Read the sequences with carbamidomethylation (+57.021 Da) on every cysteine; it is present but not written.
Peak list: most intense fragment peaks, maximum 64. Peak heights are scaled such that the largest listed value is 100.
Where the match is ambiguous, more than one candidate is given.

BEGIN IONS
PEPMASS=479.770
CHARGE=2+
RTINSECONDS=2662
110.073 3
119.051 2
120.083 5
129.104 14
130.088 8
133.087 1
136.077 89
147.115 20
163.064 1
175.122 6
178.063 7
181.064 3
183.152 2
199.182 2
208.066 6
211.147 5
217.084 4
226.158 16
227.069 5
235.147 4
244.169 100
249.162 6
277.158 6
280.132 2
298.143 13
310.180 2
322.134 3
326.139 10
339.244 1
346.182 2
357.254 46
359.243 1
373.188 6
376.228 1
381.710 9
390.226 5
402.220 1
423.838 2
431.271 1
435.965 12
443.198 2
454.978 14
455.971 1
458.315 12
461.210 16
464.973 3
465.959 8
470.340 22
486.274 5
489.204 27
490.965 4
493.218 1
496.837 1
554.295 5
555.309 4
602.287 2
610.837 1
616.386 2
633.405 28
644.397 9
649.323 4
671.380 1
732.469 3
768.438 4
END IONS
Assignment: (pyro)-QDVYLLPK [0.99]
Mods: cyclisation to pyroglutamate on the N-terminus
Formula: C46H71N9O13
Monoisotopic mass: 957.5171 Da
Matched intensity: 72%
Bond coverage: 6 of 7
Neutral mass: 957.525 Da
Ion assignments:
129.104 → y1-H2O
130.088 → y1-NH3
136.077 → imm(Y)
147.115 → y1
183.152 → internal-LP-CO
211.147 → internal-LP
226.158 → y2-H2O
227.069 → b2
244.169 → y2
249.162 → internal-YL-CO
277.158 → internal-YL
298.143 → a3
326.139 → b3
339.244 → y3-H2O
357.254 → y3
376.228 → internal-VYL
461.210 → a4
470.340 → y4
489.204 → b4
602.287 → b5
633.405 → y5
732.469 → y6

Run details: Sample species: Homo sapiens. The peptides come from proteins digested with trypsin. The fragments were produced by HCD.